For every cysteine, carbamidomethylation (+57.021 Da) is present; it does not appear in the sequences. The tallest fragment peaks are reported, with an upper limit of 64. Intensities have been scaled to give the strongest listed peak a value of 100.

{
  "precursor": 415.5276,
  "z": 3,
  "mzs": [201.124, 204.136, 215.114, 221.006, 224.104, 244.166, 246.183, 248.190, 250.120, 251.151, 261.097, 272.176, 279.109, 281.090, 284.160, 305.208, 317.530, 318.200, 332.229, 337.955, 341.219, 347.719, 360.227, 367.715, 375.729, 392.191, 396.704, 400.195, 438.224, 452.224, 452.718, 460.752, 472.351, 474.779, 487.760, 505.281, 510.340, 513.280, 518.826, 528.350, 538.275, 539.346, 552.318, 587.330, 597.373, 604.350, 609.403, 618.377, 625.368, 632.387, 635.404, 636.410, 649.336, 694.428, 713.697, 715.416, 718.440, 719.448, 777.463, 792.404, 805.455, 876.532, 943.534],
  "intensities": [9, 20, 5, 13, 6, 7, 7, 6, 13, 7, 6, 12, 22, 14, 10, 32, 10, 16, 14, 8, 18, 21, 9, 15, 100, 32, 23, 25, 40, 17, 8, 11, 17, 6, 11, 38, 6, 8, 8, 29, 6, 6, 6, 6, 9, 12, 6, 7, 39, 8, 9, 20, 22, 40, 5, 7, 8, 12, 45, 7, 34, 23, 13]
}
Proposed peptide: ATVT(ph)PS(ph)PVKGK
Probability: 98%
Formula: C48H87N13O21P2
Precursor error: -0.4 ppm
Matched intensity: 22%
Backbone bonds with an ion: 4 of 10
Taxon: Homo sapiens
Order not shown by the fragments: A1-T4, P5-S6, P7-V8, G10-K11
Labelled peaks: y2 204.14, a3 244.17, y3 332.23, y7-H3PO4²⁺ 347.72, y7²⁺ 396.70, y8-H3PO4²⁺ 438.22, y9-H3PO4²⁺ 487.76, y5 528.35, y10-H3PO4²⁺ 538.28, y6-H3PO4 597.37, y7-H3PO4 694.43, y7 792.40

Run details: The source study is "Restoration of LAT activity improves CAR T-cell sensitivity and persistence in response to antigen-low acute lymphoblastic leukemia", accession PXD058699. The sample analysed here came from Homo sapiens. Protease: trypsin. Instrument for these spectra: Q Exactive HF-X. Fragments with a clear isotope pattern were recalculated as singly charged ions.